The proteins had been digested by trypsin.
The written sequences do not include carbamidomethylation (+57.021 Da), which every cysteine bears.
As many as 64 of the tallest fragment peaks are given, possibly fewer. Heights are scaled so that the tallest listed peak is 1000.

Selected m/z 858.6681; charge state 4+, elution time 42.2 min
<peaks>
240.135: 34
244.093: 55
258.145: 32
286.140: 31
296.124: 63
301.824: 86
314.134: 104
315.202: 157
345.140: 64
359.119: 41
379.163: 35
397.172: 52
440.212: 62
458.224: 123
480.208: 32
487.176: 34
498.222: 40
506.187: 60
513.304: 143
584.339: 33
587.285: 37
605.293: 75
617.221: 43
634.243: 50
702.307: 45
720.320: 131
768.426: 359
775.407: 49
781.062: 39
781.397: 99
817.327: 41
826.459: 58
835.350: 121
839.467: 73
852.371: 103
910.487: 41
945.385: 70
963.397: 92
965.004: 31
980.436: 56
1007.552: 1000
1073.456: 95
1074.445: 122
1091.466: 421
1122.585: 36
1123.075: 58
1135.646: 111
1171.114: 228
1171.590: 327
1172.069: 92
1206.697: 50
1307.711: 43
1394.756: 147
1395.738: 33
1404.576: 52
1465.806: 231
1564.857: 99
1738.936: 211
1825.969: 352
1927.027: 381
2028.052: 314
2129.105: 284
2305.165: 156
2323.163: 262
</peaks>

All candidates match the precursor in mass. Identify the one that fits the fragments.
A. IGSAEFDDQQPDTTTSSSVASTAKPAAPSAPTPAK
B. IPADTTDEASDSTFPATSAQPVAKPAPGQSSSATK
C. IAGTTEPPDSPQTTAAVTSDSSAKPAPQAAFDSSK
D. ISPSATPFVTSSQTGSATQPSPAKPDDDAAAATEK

Choice A (IGSAEFDDQQPDTTTSSSVASTAKPAAPSAPTPAK). b and y ions that find a matching peak: 30 for A, 0 for B, 0 for C and 0 for D.

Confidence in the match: confident, 99%
Fragment assignments: 240.135 [b3-H2O]; 244.093 [internal-DQ]; 258.145 [b3]; 296.124 [internal-PDT-H2O]; 314.134 [internal-PDT]; 315.202 [y3]; 345.140 [internal-GSAE]; 359.119 [internal-DDQ]; 440.212 [b5-H2O]; 458.224 [b5]; 487.176 [internal-DDQQ]; 506.187 [internal-FDDQ]; 513.304 [y5]; 584.339 [y6]; 587.285 [b6-H2O]; 605.293 [b6]; 702.307 [b7-H2O]; 720.320 [b7]; 768.426 [y8]; 781.062 [y25^3]; 781.397 [y25^3 M+1]; 817.327 [b8-H2O]; 826.459 [y18^2]; 835.350 [b8]; 839.467 [y9]; 910.487 [y10]; 945.385 [b9-H2O]; 963.397 [b9]; 1007.552 [y11]; 1073.456 [b10-H2O]; 1074.445 [b10-NH3]; 1091.466 [b10]; 1122.585 [y24^2]; 1135.646 [y12]; 1171.114 [y25^2]; 1206.697 [y13]; 1307.711 [y14]; 1394.756 [y15]; 1404.576 [b13]; 1465.806 [y16]; 1564.857 [y17]; 1738.936 [y19]; 1825.969 [y20]; 1927.027 [y21]; 2028.052 [y22]; 2129.105 [y23]; 2323.163 [y25-H2O]